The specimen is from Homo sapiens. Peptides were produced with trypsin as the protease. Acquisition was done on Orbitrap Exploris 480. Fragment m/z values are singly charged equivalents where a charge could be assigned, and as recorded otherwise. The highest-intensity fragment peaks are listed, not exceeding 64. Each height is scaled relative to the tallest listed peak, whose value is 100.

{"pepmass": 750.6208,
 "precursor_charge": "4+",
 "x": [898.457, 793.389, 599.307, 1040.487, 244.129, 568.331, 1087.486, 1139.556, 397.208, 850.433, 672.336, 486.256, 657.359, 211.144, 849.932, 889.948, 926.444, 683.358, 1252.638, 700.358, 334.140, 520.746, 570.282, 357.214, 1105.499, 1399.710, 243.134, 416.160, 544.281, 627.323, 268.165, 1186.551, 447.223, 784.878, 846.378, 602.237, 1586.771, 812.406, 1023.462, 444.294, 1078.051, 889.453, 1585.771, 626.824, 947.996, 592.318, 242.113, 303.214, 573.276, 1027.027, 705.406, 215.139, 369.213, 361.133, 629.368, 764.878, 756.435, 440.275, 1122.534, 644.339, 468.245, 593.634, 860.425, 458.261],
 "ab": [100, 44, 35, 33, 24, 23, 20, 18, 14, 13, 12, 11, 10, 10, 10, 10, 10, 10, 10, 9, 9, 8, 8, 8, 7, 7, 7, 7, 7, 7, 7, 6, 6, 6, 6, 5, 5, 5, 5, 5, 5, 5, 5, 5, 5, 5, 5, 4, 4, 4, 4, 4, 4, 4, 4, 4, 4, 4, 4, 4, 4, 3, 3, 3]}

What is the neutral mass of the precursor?
Take the m/z, subtract 1.00728, multiply what remains by 4, and you get 2998.454 Da.

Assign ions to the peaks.
int PI = 211.144, int LE-CO = 215.139, int LE = 243.134, b3 = 244.129, int PIG = 268.165, y2 = 303.214, int GEF = 334.140, b4 = 357.214, int WC(pam) = 361.133, int PIGE = 397.208, y3 = 440.275, int IGEF = 447.223, a5 = 458.261, b5-H2O = 468.245, b5 = 486.256, y9(2+) = 520.746, int PIGEF = 544.281, y5 = 568.331, y10(2+) = 570.282, y16(3+) = 599.307, y11(2+) = 626.824, y11(2+) iso1 = 627.323, a6 = 644.339, int PIGEFL = 657.359, b6 = 672.336, y6 = 683.358, y12(2+) = 700.358, y13(2+) = 764.878, y14-NH3(2+) = 784.878, y14(2+) = 793.389, y7 = 812.406, b7 = 846.378, y15(2+) = 849.932, y15(2+) iso1 = 850.433, y16-H2O(2+) = 889.453, y16-NH3(2+) = 889.948, y16(2+) = 898.457, y8 = 926.444, y17(2+) = 947.996, y9-NH3 = 1023.462, y19(2+) = 1027.027, y9 = 1040.487, b10-H2O = 1087.486, b10 = 1105.499, y10-NH3 = 1122.534, y10 = 1139.556, b11-H2O = 1186.551, y11 = 1252.638, y12 = 1399.710, y14 = 1585.771, y14 iso1 = 1586.771

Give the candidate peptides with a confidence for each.
SGVLEWC(pam)TGTVPIGEFLVNNEDGAHKR
Estimated probability: 0.90
Other possibilities: none